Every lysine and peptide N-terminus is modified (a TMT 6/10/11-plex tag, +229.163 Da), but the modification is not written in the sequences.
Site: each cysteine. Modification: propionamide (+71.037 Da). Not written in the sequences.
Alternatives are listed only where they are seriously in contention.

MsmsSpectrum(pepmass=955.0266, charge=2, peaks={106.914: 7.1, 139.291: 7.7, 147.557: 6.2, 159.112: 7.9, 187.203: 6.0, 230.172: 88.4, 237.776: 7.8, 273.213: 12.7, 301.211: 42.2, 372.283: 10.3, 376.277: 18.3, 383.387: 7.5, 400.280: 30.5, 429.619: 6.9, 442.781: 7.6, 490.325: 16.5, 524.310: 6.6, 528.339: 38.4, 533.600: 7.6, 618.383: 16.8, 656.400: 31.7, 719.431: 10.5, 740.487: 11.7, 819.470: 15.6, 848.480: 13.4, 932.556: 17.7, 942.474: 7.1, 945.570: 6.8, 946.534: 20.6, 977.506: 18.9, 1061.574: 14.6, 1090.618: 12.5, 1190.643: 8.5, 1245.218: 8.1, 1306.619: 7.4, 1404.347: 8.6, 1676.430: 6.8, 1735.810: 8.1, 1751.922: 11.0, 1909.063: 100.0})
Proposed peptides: {"AVQQYLEETQNK": "99%"}
PTMs: only the fixed ones | Chemical formula: C78[13C]8H139N19[15N]2O27 | Calculated mass: 1908.0358 Da | Intensity explained: 78% | Bond coverage: 11 of 11 | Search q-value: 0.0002 | Measured neutral mass: 1908.039 Da
Fragment annotation:
parent	1909.06
cleaved tag	230.17
b1	301.21
b3	528.34
b4	656.40
b2	400.28
parent-NH3++	946.53
y6	977.51
y1	376.28
b6	932.56
y3	618.38
y2	490.33
b5	819.47
b7	1061.57
y5	848.48
a1	273.21
y7	1090.62
y4	719.43
a2	372.28
b8	1190.64

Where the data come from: Source organism: Mus musculus. Sample details: material: brain myelin; mixed conditions: wild type and FA2H knockout at 6, 13 and 17 months. The digesting enzyme was trypsin. Tandem mass spectra were obtained on LTQ Orbitrap Velos. Fragment m/z values are singly charged equivalents where a charge could be assigned, and as recorded otherwise.